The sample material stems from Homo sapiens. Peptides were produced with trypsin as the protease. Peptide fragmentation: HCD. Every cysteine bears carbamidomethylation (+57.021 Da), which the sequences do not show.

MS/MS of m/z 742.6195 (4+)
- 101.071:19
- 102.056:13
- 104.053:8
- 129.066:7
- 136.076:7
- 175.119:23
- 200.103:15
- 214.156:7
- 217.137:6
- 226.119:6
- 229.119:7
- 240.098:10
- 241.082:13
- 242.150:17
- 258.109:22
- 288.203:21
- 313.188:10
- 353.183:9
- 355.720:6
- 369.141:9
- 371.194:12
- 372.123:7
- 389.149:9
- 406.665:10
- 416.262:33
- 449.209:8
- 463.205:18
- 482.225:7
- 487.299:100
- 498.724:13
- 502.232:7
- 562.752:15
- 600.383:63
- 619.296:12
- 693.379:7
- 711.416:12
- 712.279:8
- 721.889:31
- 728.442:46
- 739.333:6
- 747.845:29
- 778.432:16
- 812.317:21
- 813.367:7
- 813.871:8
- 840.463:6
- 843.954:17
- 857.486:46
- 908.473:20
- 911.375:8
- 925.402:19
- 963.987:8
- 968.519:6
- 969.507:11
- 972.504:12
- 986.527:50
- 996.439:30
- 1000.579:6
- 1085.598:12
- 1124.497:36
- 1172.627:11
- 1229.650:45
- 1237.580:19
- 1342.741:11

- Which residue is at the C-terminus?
  R, arginine.

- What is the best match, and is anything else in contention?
  GRYCM[+15.9949]QLAQIQEMIGSVEEQLAQLR (firm, 99%)

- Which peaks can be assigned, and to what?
  101.071 imm. Q, 102.056 imm. E, 104.053 imm. M, 136.076 imm. Y, 175.119 y1, 200.103 int AQ, 214.156 int QL-CO, 229.119 int VE, 240.098 int QE-H2O, 242.150 int QL, 258.109 int QE, 288.203 y2, 313.188 int QLA, 353.183 int IQE-H2O, 371.194 int IQE, 389.149 int QEM, 406.665 b6²⁺, 416.262 y3, 463.205 b7²⁺, 487.299 y4, 498.724 b8²⁺, 502.232 int IQEM, 562.752 b9²⁺, 600.383 y5, 619.296 b10²⁺, 711.416 y6-NH3, 728.442 y6, 739.333 b12-NH3²⁺, 747.845 b12²⁺, 812.317 b6, 813.367 b13²⁺, 813.871 b13²⁺+i, 840.463 y7-NH3, 857.486 y7, 925.402 b7, 968.519 y8-H2O, 969.507 y8-NH3, 986.527 y8, 996.439 b8, 1085.598 y9, 1124.497 b9, 1172.627 y10, 1229.650 y11, 1237.580 b10, 1342.741 y12

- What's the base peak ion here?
  That peak, m/z 487.299, is y4: the last 4 residues (AQLR), charge 1+.

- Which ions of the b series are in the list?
  b6, b7, b8, b9, b10, b12 and b13.

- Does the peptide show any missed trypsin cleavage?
  The count is 1, after R2.